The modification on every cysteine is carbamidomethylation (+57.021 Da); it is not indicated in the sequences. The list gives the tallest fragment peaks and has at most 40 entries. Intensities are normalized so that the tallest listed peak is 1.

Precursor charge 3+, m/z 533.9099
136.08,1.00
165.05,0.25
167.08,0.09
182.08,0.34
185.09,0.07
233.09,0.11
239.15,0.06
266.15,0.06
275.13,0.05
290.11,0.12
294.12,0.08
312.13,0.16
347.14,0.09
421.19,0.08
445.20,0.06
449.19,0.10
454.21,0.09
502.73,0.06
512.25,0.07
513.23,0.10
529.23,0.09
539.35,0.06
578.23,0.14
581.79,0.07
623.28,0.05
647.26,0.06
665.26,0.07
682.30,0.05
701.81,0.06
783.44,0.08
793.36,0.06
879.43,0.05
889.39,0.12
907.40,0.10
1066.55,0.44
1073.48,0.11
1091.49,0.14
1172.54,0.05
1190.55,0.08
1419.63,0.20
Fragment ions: 182.08 (y1); 312.13 (b3); 449.19 (b4); 578.23 (b5); 665.26 (b6); 793.36 (b7); 907.40 (b8); 454.21 (b8 2+); 502.73 (b9 2+); 1091.49 (b10); 1190.55 (b11); 294.12 (b3-H2O); 647.26 (b6-H2O); 889.39 (b8-H2O); 445.20 (b8-H2O 2+); 1073.48 (b10-H2O); 1172.54 (b11-H2O); 421.19 (a4); 167.08 (PS-H2O internal); 185.09 (PS internal); 275.13 (HH internal); 512.25 (PSVGGN internal); 136.08 (Y immonium)
Candidates, best first: {"SSHHESKNPSVGGNY": 0.99}
Formula: C66H98N22O25
Mass error: +0.3 ppm
Protein: Uncharacterized protein (CELE_F08F8.9, Q95ZV9)
Residues: 517-531
Species: Caenorhabditis elegans

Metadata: Taxonomy: Caenorhabditis elegans. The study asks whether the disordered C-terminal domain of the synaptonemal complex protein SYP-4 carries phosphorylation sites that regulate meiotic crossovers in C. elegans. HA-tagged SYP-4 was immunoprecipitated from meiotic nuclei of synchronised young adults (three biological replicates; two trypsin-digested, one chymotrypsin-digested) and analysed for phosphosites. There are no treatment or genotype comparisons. Sample details: strain: syp-4::ha(ie29); gfp::cosa-1(meIs8); genotype: HA-tagged SYP-4, GFP-tagged COSA-1; material: meiotic nuclei from germline; time: young adult (48 hours after L1); medium: peptone-enriched nematode growth medium with E. coli OP50; treatment: bait: anti-HA antibody (SYP-4::HA); extract: anti-HA immunoprecipitation, in-gel digestion. Enzyme: chymotrypsin.